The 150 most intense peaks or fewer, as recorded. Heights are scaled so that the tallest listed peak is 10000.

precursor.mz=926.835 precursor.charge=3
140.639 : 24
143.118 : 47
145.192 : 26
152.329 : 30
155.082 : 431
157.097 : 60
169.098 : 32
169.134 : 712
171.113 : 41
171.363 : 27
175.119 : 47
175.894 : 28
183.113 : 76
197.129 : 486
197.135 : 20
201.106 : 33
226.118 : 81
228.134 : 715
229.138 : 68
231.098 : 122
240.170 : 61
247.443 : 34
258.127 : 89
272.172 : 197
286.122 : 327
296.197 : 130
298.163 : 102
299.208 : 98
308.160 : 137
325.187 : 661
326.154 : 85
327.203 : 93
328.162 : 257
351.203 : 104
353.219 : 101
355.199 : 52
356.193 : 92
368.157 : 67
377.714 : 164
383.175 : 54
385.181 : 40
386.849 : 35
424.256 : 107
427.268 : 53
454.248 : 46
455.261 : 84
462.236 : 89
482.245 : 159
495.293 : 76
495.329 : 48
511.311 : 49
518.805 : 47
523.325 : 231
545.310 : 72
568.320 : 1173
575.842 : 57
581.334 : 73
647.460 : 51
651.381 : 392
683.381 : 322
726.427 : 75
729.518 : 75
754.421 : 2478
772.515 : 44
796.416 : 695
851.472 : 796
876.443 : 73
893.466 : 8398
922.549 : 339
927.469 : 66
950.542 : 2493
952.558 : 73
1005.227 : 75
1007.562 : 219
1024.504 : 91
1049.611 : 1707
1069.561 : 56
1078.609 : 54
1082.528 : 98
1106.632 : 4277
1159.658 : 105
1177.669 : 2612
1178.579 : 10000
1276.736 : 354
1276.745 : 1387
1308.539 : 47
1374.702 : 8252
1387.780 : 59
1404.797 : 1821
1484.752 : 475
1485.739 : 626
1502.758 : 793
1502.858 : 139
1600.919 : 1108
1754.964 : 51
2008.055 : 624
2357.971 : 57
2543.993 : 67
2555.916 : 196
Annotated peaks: 143.118: internal AV-CO | 155.082: internal PG | 157.097: internal VG | 169.098: internal AP | 169.134: internal PV-CO | 171.113: internal AV | 175.119: y1 | 183.113: b2-NH3 | 197.129: internal PV | 226.118: internal QP | 228.134: internal VQ | 229.138: internal VQ M+1 | 272.172: y2 | 286.122: internal PGM | 296.197: internal PVV | 298.163: b7-NH3 2+ | 299.208: b3 | 325.187: internal VQP | 326.154: internal MPP | 327.203: internal VVGA | 351.203: internal PVPG | 353.219: internal PVVG | 356.193: internal AVQG | 377.714: b9 2+ | 383.175: internal PGMP | 424.256: internal VQPV | 427.268: b4 | 482.245: internal PVPGM | 523.325: internal PVVGAV | 545.310: b13-NH3 2+ | 568.320: y5 | 683.381: b8 | 726.427: a9 | 754.421: b9 | 796.416: y7 | 851.472: b10 | 876.443: y8-NH3 | 893.466: y8 | 922.549: a11 | 950.542: b11 | 1024.504: y9 | 1049.611: b12 | 1106.632: b13 | 1159.658: b14-H2O | 1177.669: b14 | 1178.579: y11 | 1276.736: b15 | 1374.702: y13 | 1387.780: b16-NH3 | 1404.797: b16 | 1485.739: y14-NH3 | 1502.758: y14 | 1600.919: b18 | 2008.055: y20-NH3
Interpretation: KAVQGGAAAPVVGAVQPVPGMPPMPQAPR
Confidence in the match: very high, 99%
Mods: none | Monoisotopic mass: 2777.4833 Da | Intensity explained: 91% | Cleavages seen: 18 of 28 | Species: Mus musculus | Precursor neutral mass: 2777.483 Da

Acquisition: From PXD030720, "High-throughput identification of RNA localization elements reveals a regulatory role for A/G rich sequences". The sample analysed here came from Mus musculus. The sample: material: RNA pull-down eluate from differentiated neuronal cell lysate; extract: desthiobiotinylated RNA affinity purification. Digestion of the proteins employed trypsin. Instrument used: Q Exactive HF. Fragment m/z values are singly charged equivalents where a charge could be assigned, and as recorded otherwise.